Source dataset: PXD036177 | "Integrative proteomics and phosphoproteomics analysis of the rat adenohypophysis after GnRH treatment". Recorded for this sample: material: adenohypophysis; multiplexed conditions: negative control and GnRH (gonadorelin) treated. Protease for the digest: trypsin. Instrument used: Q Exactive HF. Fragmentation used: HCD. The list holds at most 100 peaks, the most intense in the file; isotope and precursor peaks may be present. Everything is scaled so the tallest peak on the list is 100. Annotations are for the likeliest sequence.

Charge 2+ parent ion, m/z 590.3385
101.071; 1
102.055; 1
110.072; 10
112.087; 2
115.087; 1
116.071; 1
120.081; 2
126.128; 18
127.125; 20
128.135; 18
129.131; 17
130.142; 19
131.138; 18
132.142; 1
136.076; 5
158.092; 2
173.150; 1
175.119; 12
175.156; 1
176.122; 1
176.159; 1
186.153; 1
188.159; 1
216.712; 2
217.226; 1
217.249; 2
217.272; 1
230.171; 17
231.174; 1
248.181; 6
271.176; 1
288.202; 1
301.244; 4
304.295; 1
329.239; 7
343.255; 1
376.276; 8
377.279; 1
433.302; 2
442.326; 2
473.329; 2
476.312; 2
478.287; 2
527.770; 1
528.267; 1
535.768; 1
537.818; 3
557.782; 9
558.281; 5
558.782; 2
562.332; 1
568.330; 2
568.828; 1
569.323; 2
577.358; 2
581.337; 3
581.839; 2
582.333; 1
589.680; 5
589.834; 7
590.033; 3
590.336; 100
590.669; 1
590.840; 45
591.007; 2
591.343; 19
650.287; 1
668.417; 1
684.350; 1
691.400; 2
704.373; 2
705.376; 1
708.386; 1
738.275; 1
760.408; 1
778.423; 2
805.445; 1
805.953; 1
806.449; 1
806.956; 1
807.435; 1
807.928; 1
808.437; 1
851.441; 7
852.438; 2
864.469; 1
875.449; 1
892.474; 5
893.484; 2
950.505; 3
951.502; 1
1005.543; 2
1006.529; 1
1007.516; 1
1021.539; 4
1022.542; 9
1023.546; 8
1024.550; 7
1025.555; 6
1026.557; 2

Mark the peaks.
{"112.09": "R-NH3 immonium", "120.08": "F immonium", "126.13": "reporter ion", "127.13": "reporter ion", "128.14": "reporter ion", "129.13": "reporter ion", "130.14": "reporter ion", "131.14": "reporter ion", "132.14": "reporter ion M+1", "158.09": "y1-NH3+", "175.12": "y1+", "176.12": "y1+ M+1", "230.17": "intact tag", "231.17": "intact tag M+1", "271.18": "y2-NH3+", "288.20": "y2+", "301.24": "a1+", "329.24": "b1+", "476.31": "b2+", "577.36": "b3+", "581.34": "parent-H2O++", "581.84": "parent-H2O++ M+1", "590.34": "parent++", "590.84": "parent++ M+1", "591.34": "parent++ M+2", "691.40": "b4+", "704.37": "y6+", "705.38": "y6+ M+1", "760.41": "b5-H2O+", "778.42": "b5+", "851.44": "y7+", "852.44": "y7+ M+1", "875.45": "b6-NH3+", "892.47": "b6+", "893.48": "b6+ M+1", "1005.54": "b7+"}

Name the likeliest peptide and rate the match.
[+229.1629]-VFTNSNIR
Estimated confidence: confident, 99%